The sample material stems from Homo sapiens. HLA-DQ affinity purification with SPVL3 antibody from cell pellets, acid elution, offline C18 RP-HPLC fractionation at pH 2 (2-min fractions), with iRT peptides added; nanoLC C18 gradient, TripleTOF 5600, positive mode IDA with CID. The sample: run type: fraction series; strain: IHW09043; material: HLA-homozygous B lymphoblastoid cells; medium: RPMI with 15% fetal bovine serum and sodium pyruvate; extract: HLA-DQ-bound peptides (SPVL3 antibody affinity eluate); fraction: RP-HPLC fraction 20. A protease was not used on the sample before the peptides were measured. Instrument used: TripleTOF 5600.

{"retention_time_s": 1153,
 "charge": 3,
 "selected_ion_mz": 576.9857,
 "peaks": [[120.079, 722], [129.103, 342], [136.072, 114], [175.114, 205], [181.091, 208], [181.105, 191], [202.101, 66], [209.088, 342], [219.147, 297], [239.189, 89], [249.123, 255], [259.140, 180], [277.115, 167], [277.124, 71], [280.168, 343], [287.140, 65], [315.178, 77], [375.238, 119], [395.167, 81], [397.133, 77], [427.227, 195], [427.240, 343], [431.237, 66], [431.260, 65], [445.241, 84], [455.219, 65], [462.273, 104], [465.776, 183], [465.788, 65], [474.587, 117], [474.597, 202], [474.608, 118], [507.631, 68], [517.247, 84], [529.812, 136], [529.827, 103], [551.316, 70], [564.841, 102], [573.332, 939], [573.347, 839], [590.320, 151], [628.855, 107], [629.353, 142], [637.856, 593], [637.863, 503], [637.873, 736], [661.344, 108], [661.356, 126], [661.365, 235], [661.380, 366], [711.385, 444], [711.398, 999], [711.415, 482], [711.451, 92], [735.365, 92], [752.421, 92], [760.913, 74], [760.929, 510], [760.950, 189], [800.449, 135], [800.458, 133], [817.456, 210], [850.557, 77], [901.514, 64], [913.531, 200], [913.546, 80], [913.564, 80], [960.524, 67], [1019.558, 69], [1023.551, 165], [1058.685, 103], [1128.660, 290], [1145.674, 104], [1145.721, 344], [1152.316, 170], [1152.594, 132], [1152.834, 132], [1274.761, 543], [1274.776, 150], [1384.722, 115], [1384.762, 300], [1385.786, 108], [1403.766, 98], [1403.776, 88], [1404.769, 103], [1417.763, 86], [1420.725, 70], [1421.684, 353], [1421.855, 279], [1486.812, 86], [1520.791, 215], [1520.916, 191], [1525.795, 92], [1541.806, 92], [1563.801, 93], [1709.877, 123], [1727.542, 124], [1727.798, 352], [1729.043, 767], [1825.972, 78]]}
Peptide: (pyro)-QPVFESKLRAQSVTR
ID confidence: 0.99
Modifications: cyclisation to pyroglutamate on the N-terminus | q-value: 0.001 | Taxon: Homo sapiens | Residues whose order the peaks leave open: Q1-P2, V13-R15
Peak annotations: {"y(3)+": 375.24, "y(4)+": 462.27, "y(5)+": 590.32, "y(6)+": 661.37, "y(7)+": 817.46, "y(8)++": 465.78, "y(9)++": 529.83, "y(10)+": 1145.67, "y(10)++": 573.35, "y(11)++": 637.86, "y(12)++": 711.40, "y(12)+++": 474.60, "y(13)++": 760.93, "b(2)+": 209.09, "y(2)-NH3+": 259.14, "y(4)-NH3+": 445.24, "y(7)-NH3+": 800.45, "y(8)-NH3+": 913.53, "y(10)-NH3+": 1128.66, "y(11)-H2O++": 628.86, "y(11)-NH3++": 629.35, "y(12)-H2O+": 1403.78, "y(12)-NH3+": 1404.77, "y(13)-NH3++": 752.42, "a(3)+": 280.17, "imm. F": 120.08}